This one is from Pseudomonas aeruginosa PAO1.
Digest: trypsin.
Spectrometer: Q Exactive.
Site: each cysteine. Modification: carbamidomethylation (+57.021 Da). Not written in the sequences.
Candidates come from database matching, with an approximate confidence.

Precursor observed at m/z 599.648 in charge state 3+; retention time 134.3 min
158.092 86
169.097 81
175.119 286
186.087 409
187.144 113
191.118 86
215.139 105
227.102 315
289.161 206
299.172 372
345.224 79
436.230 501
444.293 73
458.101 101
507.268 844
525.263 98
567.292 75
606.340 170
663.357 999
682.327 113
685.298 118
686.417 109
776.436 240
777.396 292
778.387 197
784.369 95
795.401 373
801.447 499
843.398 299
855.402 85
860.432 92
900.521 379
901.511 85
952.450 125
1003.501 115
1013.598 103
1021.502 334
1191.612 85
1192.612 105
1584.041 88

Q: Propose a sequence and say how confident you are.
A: ELTNHSLPEIGVAFGGR (0.99)

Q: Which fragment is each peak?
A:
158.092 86 y1-NH3
169.097 81 ?
175.119 286 y1
186.087 409 ?
187.144 113 ?
191.118 86 ?
215.139 105 a2
227.102 315 internal-PE
289.161 206 y3
299.172 372 ?
345.224 79 ?
436.230 501 y4
444.293 73 ?
458.101 101 ?
507.268 844 y5
525.263 98 ?
567.292 75 ?
606.340 170 y6
663.357 999 y7
682.327 113 b6
685.298 118 ?
686.417 109 ?
776.436 240 y8
777.396 292 b7-H2O
778.387 197 b7-NH3
784.369 95 ?
795.401 373 b7
801.447 499 ?
843.398 299 ?
855.402 85 ?
860.432 92 ?
900.521 379 ?
901.511 85 ?
952.450 125 ?
1003.501 115 b9-H2O
1013.598 103 ?
1021.502 334 b9
1191.612 85 b11
1192.612 105 b11 13C
1584.041 88 ?

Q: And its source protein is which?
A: Chromosomal replication initiator protein DnaA (dnaA, Q9I7C5), residues 463 to 479.

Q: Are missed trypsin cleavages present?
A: None were missed.

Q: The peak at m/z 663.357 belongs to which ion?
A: That peak, m/z 663.357, is y7: the last 7 residues (GVAFGGR), charge 1+.